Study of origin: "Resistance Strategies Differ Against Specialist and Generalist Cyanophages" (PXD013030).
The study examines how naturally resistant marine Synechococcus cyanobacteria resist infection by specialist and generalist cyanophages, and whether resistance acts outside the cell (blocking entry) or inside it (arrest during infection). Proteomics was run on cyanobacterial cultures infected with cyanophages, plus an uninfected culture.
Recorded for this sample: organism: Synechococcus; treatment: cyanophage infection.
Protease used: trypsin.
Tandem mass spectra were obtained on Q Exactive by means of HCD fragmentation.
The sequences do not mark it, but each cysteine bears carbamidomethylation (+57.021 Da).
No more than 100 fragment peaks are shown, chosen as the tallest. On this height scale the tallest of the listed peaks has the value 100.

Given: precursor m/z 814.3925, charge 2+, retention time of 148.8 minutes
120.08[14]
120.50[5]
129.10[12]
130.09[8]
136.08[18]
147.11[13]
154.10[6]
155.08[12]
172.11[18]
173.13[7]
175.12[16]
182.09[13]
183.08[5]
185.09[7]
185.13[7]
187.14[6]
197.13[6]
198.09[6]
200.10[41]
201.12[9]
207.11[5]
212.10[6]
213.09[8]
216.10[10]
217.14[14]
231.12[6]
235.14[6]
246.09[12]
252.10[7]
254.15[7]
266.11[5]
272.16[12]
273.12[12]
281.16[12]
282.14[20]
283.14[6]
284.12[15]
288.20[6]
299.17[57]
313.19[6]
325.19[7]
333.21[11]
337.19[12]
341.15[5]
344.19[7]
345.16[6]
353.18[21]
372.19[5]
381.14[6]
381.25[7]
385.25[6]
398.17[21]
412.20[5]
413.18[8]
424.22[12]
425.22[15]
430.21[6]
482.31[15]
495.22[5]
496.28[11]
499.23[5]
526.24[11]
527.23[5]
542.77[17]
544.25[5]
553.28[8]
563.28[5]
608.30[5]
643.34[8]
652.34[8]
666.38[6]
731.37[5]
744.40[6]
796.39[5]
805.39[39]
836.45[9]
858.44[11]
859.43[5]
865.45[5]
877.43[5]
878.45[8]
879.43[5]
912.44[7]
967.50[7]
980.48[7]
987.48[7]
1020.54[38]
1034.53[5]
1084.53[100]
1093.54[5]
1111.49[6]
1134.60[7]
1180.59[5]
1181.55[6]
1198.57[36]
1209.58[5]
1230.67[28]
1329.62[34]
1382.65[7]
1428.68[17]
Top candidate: QAVMNPENTFYSVK (99%)
PTMs: none
Elemental formula: C72H110N18O23S
Matched intensity: 53%
Precursor neutral mass: 1626.770 Da
Order taken from the database: Q1-A2, T9-F10, S12-V13
Fragment assignments:
147.11 y_1
333.21 y_3
496.28 y_4
744.40 y_6
858.44 y_7
987.48 y_8
1084.53 y_9
542.77 y_9 2+
1198.57 y_10
1329.62 y_11
1428.68 y_12
200.10 b_2
299.17 b_3
430.21 b_4
544.25 b_5
129.10 y_1-H2O
130.09 y_1-NH3
1181.55 y_10-NH3
182.09 b_2-H2O
183.08 b_2-NH3
281.16 b_3-H2O
282.14 b_3-NH3
412.20 b_4-H2O
413.18 b_4-NH3
526.24 b_5-H2O
527.23 b_5-NH3
172.11 a_2
805.39 p-H2O 2+
198.09 internal NT-H2O
212.10 internal NP
216.10 internal NT
231.12 internal VM
246.09 internal MN
341.15 internal NPE
345.16 internal VMN
120.08 Imm-F
136.08 Imm-Y